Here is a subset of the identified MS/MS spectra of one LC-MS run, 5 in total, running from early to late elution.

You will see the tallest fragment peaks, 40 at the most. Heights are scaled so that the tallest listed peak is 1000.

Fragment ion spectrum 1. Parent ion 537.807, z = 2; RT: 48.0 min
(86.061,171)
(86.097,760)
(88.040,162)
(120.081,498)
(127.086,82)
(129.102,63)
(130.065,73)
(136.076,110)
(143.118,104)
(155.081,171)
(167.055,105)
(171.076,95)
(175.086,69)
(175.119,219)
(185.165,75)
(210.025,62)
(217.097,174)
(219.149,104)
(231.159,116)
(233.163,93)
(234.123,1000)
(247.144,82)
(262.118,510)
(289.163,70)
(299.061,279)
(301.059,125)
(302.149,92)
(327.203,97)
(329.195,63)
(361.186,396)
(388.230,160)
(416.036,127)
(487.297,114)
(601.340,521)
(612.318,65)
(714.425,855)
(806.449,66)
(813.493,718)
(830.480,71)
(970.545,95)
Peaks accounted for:
175.119  y1
289.163  y2
388.230  y3
487.297  y4
601.340  y5
714.425  y6
813.493  y7
262.118  b2
361.186  b3
234.123  a2
219.149  FV-CO internal
247.144  FV internal
327.203  VIN internal
86.097  imm L/I
120.081  imm F
Best candidate: NFVINVVNR, probability 99%

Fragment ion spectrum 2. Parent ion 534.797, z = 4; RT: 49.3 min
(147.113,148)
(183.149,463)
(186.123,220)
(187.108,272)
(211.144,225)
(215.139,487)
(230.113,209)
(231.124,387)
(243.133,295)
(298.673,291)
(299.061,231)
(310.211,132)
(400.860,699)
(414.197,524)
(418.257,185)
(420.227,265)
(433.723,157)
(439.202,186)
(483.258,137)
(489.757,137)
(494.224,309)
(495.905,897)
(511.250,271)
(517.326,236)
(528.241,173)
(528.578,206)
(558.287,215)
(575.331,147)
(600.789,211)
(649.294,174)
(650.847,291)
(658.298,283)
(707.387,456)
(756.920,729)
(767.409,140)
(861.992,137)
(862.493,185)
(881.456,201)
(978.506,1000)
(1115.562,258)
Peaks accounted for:
147.113  y1
420.227  y3
767.409  y6
881.456  y7
978.506  y8
489.757  y8^2+
1115.562  y9
558.287  y9^2+
650.847  y11^2+
707.387  y12^2+
756.920  y13^2+
861.992  y15^2+
243.133  b2
414.197  b4
511.250  b5
494.224  b5-NH3
215.139  a2
483.258  a5
183.149  PI-CO internal
186.123  GK internal
211.144  PI internal
310.211  PIV internal
862.493  y15^2+ isotope
Best candidate: LEGNPIVLGKHPNSFIC[Carbamidomethyl]LK, probability 99%

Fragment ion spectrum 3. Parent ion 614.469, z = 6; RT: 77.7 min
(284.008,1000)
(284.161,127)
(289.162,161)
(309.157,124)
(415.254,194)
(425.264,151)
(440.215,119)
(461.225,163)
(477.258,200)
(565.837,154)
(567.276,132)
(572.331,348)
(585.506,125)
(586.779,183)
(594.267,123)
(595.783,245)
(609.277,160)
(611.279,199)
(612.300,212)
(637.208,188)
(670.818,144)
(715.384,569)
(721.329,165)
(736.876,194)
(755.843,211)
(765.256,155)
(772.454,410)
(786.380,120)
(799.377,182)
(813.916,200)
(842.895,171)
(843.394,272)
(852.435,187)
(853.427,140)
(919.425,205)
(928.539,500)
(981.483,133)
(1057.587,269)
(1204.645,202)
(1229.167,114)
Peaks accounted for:
425.264  y3
572.331  y4
772.454  y6
928.539  y8
1057.587  y9
1204.645  y10
715.384  y13^2+
477.258  y13^3+
852.435  b8
981.483  b9
440.215  NPLD internal
611.279  PLDNNG internal
Best candidate: GM[Oxidation]NALHVLEM[Oxidation]SANPLDNNGIEPGAFEGVTVFHIR, probability 90%

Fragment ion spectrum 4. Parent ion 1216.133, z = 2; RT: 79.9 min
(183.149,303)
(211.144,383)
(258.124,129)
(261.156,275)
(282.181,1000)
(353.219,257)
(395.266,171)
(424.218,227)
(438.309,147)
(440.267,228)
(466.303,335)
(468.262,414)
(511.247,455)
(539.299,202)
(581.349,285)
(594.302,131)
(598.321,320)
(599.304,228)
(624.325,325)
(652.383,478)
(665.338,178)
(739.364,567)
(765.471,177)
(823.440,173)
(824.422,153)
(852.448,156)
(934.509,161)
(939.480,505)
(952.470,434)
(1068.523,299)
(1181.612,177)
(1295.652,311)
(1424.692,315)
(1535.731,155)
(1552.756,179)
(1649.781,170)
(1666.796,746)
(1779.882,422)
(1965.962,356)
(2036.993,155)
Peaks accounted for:
261.156  y2
424.218  y3
511.247  y4
739.364  y6
852.448  y7
939.480  y8
1068.523  y9
1181.612  y10
1295.652  y11
1424.692  y12
1552.756  y13
1666.796  y14
1779.882  y15
1965.962  y16
2036.993  y17
282.181  b3
395.266  b4
466.303  b5
652.383  b6
765.471  b7
1535.731  y13-NH3
1649.781  y14-NH3
438.309  a5
183.149  PL-CO internal
211.144  PL internal
258.124  AW internal
353.219  APLA internal
468.262  PLAW internal
581.349  PLAWI internal
Best candidate: IAPLAWINQENLESIDLSYNK, probability 98%

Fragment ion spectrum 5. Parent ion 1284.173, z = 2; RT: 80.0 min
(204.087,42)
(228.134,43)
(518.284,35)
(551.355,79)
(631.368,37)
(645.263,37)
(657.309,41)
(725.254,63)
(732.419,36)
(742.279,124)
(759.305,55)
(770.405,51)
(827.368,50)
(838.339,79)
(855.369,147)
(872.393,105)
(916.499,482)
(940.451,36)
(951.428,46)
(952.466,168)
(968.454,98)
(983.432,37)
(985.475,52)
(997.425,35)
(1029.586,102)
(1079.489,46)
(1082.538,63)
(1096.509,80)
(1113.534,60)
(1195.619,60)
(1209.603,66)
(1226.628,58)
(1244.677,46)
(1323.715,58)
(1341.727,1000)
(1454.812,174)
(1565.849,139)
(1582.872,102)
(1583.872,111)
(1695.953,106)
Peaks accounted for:
518.284  y4
631.368  y5
732.419  y6
916.499  y8
1029.586  y9
1244.677  y11
1341.727  y12
1454.812  y13
1582.872  y14
1695.953  y15
228.134  b2
645.263  b6
759.305  b7
872.393  b8
985.475  b9
1113.534  b10
1226.628  b11
1323.715  y12-H2O
1565.849  y14-NH3
742.279  b7-NH3
855.369  b8-NH3
968.454  b9-NH3
1096.509  b10-NH3
1209.603  b11-NH3
657.309  PSTLEE internal
1583.872  y14 isotope
Best candidate: LNMDGNNLIQIPSQLPSTLEELK, probability 99%

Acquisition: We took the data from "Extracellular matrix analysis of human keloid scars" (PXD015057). The sample is from Homo sapiens. Digested with trypsin. The instrument used was Q Exactive.